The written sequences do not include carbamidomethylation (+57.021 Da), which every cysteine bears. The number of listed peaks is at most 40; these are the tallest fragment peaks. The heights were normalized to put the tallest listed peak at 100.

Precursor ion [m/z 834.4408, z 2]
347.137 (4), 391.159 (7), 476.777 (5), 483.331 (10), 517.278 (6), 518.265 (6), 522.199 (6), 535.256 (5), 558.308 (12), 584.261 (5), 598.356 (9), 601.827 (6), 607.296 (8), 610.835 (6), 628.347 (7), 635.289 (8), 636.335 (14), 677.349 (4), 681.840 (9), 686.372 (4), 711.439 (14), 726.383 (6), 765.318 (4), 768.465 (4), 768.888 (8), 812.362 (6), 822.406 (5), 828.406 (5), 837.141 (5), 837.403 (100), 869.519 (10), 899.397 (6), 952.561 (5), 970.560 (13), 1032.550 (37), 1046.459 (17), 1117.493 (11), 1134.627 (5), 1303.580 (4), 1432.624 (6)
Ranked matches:
1. KAIGIDLGTTYSCVGI 0.99
Chemical formula: C73H122N18O24S; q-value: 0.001; Precursor neutral mass: 1666.867 Da
Assigned peaks: 347.137 int SCV | 476.777 b10-H2O++ | 483.331 b5 | 535.256 y5 | 558.308 b11-H2O++ | 598.356 b6 | 601.827 b12-H2O++ | 610.835 b12++ | 681.840 b13-H2O++ | 711.439 b7 | 768.465 b8 | 768.888 b15++ | 869.519 b9 | 952.561 b10-H2O | 970.560 b10

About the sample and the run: Material from Adineta vaga was analysed. Experimental condition: material: whole animal soluble protein extract. The digest was prepared with trypsin. These spectra were measured on timsTOF Pro.